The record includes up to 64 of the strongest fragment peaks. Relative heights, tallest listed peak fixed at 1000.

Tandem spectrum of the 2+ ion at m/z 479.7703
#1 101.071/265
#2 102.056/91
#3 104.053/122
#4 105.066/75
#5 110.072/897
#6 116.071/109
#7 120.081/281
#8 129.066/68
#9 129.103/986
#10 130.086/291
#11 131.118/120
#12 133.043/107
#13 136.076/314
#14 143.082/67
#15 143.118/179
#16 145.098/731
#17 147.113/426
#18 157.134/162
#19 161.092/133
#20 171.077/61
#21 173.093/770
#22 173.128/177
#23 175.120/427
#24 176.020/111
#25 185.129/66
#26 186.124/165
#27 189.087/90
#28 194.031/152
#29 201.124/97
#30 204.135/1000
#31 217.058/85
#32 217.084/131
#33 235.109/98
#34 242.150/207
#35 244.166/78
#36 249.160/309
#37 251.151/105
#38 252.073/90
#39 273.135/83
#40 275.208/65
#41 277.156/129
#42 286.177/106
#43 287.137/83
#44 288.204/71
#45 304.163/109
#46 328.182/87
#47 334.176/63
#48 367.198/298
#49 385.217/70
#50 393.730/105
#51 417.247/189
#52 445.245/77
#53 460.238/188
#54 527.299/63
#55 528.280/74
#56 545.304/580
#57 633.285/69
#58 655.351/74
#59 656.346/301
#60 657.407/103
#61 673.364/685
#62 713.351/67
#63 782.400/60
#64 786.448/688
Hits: {"TALQQLER": "confident, 99%"}
Molecular formula: C40H71N13O14 | Calculated mass: 957.5243 Da | Mass error: +1.8 ppm | Bond coverage: 6 of 7 | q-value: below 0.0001 | Taxon: Mus musculus | Measured neutral mass: 957.526 Da
Marked peaks:
- 101.071: Imm-Q
- 102.056: Imm-E
- 145.098: a_2
- 173.093: b_2
- 175.120: y_1
- 286.177: b_3
- 287.137: y_2-NH3
- 304.163: y_2
- 328.182: y_5-H2O++
- 385.217: y_6-NH3++
- 393.730: y_6++
- 417.247: y_3
- 527.299: y_4-H2O
- 528.280: y_4-NH3
- 545.304: y_4
- 655.351: y_5-H2O
- 673.364: y_5
- 786.448: y_6

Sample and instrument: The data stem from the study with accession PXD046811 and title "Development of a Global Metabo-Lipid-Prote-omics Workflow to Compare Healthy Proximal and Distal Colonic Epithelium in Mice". The sample under study is from Mus musculus. Sample details: genotype: wild type; health: healthy. Digested with trypsin. Acquisition: HCD on Q Exactive HF-X.